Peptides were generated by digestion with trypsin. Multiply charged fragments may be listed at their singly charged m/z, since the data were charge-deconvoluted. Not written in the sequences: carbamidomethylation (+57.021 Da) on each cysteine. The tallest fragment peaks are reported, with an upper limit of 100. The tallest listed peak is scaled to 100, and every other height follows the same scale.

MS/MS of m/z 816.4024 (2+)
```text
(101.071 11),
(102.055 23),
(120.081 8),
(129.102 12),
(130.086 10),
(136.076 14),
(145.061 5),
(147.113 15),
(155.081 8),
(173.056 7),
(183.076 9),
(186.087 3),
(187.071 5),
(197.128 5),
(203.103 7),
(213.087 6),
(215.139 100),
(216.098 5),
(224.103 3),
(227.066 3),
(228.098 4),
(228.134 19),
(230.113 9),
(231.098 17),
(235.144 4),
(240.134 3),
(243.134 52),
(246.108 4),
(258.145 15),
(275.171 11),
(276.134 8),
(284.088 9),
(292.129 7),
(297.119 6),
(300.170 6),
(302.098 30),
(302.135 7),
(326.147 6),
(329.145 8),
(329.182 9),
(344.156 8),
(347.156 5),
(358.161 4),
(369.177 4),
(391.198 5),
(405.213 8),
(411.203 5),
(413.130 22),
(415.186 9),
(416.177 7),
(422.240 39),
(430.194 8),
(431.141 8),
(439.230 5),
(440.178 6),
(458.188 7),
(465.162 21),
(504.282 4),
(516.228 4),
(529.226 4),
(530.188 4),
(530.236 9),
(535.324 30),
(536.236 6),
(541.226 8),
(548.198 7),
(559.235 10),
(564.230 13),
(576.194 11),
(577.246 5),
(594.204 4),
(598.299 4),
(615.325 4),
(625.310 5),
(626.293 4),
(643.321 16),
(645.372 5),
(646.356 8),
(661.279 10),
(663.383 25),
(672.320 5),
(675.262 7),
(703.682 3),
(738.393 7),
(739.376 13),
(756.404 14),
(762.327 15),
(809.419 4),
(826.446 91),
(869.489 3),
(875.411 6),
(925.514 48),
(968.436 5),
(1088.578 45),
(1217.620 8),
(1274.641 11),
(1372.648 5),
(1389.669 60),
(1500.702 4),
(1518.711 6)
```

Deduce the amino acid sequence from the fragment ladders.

The precursor at m/z 816.4024, charge 2+, has a neutral mass of 1630.790 Da.

We read the y series from the C-terminus, starting from water plus a proton (19.018):
y1 147.113: +128.095 = K
y2 275.171: +128.058 = Q
y3 422.240: +147.069 = F
y4 535.324: +113.084 = L/I
y5 663.383: +128.059 = Q
y6 826.446: +163.063 = Y
y7 925.514: +99.068 = V
y8 1088.578: +163.064 = Y
y9 1217.620: +129.042 = E
y10 1274.641: +57.021 = G
y11 1389.669: +115.028 = tentatively D
y12 1518.711: +129.042 = E
Difference between MH+ and the last y ion: 113.09 = L/I

b series, read from the N-terminus, beginning at a proton (1.007):
b2 243.134: +242.127 = a mass that would fit E + L/I, or K + N
b3 358.161: +115.027 = tentatively D
b4 415.186: +57.025 = G

Partial sequence: LE[115.027]GEYVYQLFQK. I and L are not distinguished.

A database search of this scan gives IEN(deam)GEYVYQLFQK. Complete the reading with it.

The gap of 115.027 is N(deam), calculated 115.027.
Its calculated mass is 1630.788 Da, and the precursor gives 1630.790.

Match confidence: very high
Annotation:
101.071 → Imm-Q
102.055 → Imm-E
120.081 → Imm-F
129.102 → y1-18
130.086 → y1-17
136.076 → Imm-Y
145.061 → int N(deam)G-28
147.113 → y1
173.056 → int N(deam)G
187.071 → int GE
215.139 → a2
243.134 → b2
258.145 → y2-17
275.171 → y2
276.134 → int FQ
284.088 → int EN(deam)G-18
292.129 → int YQ
302.098 → int EN(deam)G
358.161 → b3
391.198 → int VYQ
405.213 → y3-17
415.186 → b4
422.240 → y3
431.141 → int EN(deam)GE
465.162 → int N(deam)GEY
504.282 → int VYQL
535.324 → y4
646.356 → y5-17
663.383 → y5
809.419 → y6-17
826.446 → y6
925.514 → y7
1088.578 → y8
1217.620 → y9
1274.641 → y10
1372.648 → y11-17
1389.669 → y11
1500.702 → y12-18
1518.711 → y12